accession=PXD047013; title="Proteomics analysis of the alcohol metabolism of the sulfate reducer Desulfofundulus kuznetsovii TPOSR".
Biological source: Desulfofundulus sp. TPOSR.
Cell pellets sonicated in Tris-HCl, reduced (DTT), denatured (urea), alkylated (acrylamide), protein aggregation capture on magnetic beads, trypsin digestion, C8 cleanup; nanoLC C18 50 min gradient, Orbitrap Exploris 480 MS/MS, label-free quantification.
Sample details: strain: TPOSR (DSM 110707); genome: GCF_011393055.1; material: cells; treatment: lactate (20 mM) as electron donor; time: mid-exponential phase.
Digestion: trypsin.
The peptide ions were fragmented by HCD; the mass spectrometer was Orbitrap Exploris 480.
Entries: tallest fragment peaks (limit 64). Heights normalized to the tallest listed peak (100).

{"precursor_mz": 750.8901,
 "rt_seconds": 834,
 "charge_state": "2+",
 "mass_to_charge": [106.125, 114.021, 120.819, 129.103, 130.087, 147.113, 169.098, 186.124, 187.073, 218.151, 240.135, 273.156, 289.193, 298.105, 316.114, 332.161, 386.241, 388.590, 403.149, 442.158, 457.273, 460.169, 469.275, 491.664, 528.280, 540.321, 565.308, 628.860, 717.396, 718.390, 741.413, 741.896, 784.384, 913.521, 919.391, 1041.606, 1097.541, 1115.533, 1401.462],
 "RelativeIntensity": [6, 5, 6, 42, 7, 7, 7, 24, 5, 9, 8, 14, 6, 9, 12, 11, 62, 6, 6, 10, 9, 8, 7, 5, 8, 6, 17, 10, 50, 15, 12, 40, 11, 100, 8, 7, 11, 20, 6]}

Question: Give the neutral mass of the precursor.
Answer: Take the m/z, subtract 1.00728, multiply what remains by 2, and you get 1499.766 Da.

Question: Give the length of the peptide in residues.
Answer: Length: 15 residues.

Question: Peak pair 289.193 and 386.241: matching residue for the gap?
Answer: Subtraction gives 97.048, which matches the residue mass of proline (P) (97.053).

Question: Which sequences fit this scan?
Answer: {"EDASGKPVPYAPAAK": "confident"}

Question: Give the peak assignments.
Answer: y1-H2O+ at 129.10, y1-NH3+ at 130.09, y1+ at 147.11, internal AP at 169.10, internal GK at 186.12, internal DA at 187.07, y2+ at 218.15, internal APA at 240.14, internal SGK at 273.16, y3+ at 289.19, b3-H2O+ at 298.11, b3+ at 316.11, internal PYA at 332.16, y4+ at 386.24, b4+ at 403.15, b5-H2O+ at 442.16, y5+ at 457.27, b5+ at 460.17, internal PVPYA at 528.28, y13++ at 628.86, y7+ at 717.40, prec-H2O++ at 741.90, b8+ at 784.38, y9+ at 913.52, y10+ at 1041.61, b11-H2O+ at 1097.54, b11+ at 1115.53

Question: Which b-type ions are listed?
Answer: b3, b4, b5, b8 and b11.

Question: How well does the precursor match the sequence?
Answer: The computed m/z is 750.8883; the error is therefore +2.4 ppm.